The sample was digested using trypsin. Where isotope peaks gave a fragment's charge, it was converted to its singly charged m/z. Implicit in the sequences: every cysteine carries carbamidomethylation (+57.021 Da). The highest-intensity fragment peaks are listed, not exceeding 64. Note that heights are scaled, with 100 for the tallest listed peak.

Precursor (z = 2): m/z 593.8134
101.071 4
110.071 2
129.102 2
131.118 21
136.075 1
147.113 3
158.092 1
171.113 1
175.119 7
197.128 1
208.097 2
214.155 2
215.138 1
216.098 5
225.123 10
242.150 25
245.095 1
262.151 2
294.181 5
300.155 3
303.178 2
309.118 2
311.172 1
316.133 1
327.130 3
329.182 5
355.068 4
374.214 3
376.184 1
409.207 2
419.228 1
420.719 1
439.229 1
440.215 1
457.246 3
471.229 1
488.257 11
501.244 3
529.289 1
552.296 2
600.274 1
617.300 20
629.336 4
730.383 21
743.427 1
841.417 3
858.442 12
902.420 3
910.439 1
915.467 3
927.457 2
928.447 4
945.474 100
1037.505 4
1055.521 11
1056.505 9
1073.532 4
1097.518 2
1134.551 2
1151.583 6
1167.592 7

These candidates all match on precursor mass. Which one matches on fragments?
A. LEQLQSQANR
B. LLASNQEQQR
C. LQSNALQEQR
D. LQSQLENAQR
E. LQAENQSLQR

D
Count of matched b and y ions: 3 for A, 3 for B, 7 for C, 11 for D and 5 for E.

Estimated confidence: high
Peak identities: immonium Q (101.071), y_1-NH3 (158.092), y_1 (175.119), a_2 (214.155), int QS (216.098), b_2-NH3 (225.123), b_2 (242.150), y_2 (303.178), b_3-H2O (311.172), b_3 (329.182), y_3 (374.214), y_7-H2O^2+ (420.719), b_4-H2O (439.229), b_4-NH3 (440.215), y_4-NH3 (471.229), y_4 (488.257), y_5-NH3 (600.274), y_5 (617.300), y_6 (730.383), y_7-NH3 (841.417), y_7 (858.442), y_8-H2O (927.457), y_8-NH3 (928.447), y_8 (945.474), y_9-H2O (1055.521), y_9-NH3 (1056.505), y_9 (1073.532)